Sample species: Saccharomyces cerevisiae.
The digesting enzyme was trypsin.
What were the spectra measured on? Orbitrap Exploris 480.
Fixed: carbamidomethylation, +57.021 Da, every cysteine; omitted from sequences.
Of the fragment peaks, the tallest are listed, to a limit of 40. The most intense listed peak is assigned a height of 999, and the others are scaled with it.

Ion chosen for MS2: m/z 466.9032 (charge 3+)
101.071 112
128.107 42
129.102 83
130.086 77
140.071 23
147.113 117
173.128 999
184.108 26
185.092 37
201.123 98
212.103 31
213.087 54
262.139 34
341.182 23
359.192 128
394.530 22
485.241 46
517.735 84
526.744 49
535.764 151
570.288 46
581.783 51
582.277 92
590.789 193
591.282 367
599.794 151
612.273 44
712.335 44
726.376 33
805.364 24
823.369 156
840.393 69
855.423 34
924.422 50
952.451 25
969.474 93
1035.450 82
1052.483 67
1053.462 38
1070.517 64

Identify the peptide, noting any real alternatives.
1. SIQTNERPNPDK - high, 99%

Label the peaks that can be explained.
101.071 immonium Q | 129.102 y1-H2O | 130.086 y1-NH3 | 147.113 y1 | 173.128 a2 | 184.108 internal PN-CO | 185.092 internal PD-CO | 201.123 b2 | 212.103 internal PN | 213.087 internal PD | 262.139 y2 | 341.182 y3-H2O | 359.192 y3 | 485.241 y8++ | 535.764 y9++ | 570.288 y5 | 590.789 y10-H2O++ | 591.282 y10-NH3++ | 599.794 y10++ | 855.423 y7 | 952.451 y8-NH3 | 969.474 y8 | 1070.517 y9

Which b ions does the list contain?
b2.

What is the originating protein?
Probable 2-methylcitrate dehydratase (PDH1, Q12428), residues 28 to 39.

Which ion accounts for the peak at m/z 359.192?
The peak at m/z 359.192 is y3: the last 3 residues (PDK), charge 1+.